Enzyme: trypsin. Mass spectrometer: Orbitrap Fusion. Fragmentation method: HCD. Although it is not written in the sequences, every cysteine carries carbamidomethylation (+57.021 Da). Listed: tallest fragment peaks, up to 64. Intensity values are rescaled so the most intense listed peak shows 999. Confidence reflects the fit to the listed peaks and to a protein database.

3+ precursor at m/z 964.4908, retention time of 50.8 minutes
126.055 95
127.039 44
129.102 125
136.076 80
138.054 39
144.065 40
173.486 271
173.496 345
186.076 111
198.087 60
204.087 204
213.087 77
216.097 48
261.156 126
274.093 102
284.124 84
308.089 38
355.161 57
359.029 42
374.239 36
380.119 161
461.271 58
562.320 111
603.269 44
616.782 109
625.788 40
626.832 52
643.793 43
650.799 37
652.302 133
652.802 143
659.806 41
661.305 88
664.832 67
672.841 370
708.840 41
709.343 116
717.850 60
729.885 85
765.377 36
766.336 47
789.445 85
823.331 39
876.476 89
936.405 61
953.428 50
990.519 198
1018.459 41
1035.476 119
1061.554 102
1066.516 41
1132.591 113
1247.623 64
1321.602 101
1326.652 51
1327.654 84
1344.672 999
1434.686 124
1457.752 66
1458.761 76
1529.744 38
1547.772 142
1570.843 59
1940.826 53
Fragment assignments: 129.102 (y1-H2O), 198.087 (internal NT-H2O), 213.087 (internal PD), 216.097 (internal NT), 261.156 (y3), 284.124 (internal PDA), 308.089 (internal SGM(diox)), 355.161 (internal PDAA), 374.239 (y4), 461.271 (y5), 562.320 (y6), 603.269 (b6), 616.782 (b12-H2O++), 625.788 (b12++), 652.302 (b13-H2O++), 652.802 (b13-H2O++ 13C), 661.305 (b13++), 672.841 (y14++), 708.840 (b14-H2O++), 717.850 (b14++), 765.377 (b15-H2O++), 789.445 (y8), 823.331 (b8), 876.476 (y9), 936.405 (b9), 990.519 (y10), 1018.459 (b10-NH3), 1035.476 (b10), 1061.554 (y11), 1132.591 (y12), 1247.623 (y13), 1321.602 (b13), 1326.652 (y14-H2O), 1327.654 (y14-NH3), 1344.672 (y14), 1434.686 (b14), 1457.752 (y15), 1458.761 (y15 13C), 1547.772 (b15), 1570.843 (y16)
ID: TKNGDSGM(diox)LVNTALLPDAANSNITSIGGK (0.85)
PTMs: dioxidation on M8; Monoisotopic mass: 2890.4342 Da; Precursor mass error: +5.7 ppm